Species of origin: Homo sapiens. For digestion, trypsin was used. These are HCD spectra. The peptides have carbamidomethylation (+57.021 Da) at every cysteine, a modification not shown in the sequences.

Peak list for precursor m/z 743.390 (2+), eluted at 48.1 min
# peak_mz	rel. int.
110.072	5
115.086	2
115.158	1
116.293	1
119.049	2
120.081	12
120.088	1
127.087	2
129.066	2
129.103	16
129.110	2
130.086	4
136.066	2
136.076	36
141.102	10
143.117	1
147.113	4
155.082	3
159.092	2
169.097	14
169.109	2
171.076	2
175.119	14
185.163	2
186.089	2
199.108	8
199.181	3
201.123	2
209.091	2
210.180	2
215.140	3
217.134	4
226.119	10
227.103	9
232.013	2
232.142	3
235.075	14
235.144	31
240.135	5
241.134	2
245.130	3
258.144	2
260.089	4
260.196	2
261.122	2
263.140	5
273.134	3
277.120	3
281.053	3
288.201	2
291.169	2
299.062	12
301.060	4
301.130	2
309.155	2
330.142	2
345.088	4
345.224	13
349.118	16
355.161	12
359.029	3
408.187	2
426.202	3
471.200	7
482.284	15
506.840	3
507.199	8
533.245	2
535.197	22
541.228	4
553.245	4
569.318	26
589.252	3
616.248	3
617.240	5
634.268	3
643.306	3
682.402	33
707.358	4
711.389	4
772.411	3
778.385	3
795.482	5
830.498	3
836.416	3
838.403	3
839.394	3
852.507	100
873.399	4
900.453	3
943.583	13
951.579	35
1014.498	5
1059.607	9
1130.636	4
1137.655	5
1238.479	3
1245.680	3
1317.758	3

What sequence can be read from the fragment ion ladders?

Precursor: m/z 743.390; charge: 2+; neutral mass: 1484.765 Da.

y series, read from the C-terminus, beginning at water plus a proton (19.018):
y1 175.119: +156.101 = R
y2 288.201: +113.082 = L/I
y3 345.224: +57.023 = G
y4 482.284: +137.060 = H
y5 569.318: +87.034 = S
y6 682.402: +113.084 = L/I
y7 795.482: +113.080 = L/I
y8 852.507: +57.025 = G
y9 951.579: +99.072 = V
y10 1137.655: +186.076 = W
Last y ion to whole peptide (MH+): 348.12 = unidentified residues

b-ion series, N-terminus onward, starting at 1.007 (a proton):
b2 235.075: +234.068 = possibly M(+15.99) + S
b3 349.118: +114.043 = N
b4 535.197: +186.079 = W
b5 634.268: +99.071 = V

Partial sequence: <gap 234.068>NWVGLLSHGLR. Read L as L or I.

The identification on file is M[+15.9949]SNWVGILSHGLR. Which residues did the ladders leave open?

M[+15.9949]S weighs 234.067, for the gap of 234.068.
Total: 1484.756 Da calculated, 1484.765 Da from the precursor.

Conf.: 99%
Annotated peaks: 852.507 -> y8, 951.579 -> y9, 682.402 -> y6, 569.318 -> y5, 535.197 -> b4, 349.118 -> b3, 482.284 -> y4, 175.119 -> y1, 235.075 -> b2, 345.224 -> y3, 471.200 -> b4-CH4SO, 110.072 -> imm H, 617.240 -> b5-NH3, 1137.655 -> y10, 795.482 -> y7, 711.389 -> precursor-CH4SO(2+), 634.268 -> b5, 616.248 -> b5-H2O, 273.134 -> int(NW-CO), 288.201 -> y2, 301.130 -> int(NW), 171.076 -> b2-CH4SO, 159.092 -> imm W, 201.123 -> int(LS)
Probable second peptide in the scan: PAADADLQLSEILK/2 at m/z 742.41, with 147.113 -> y1, 169.097 -> b2, 240.135 -> b3, 260.196 -> y2, 355.161 -> b4, 426.202 -> b5, 541.228 -> b6, 830.498 -> y7, 943.583 -> y8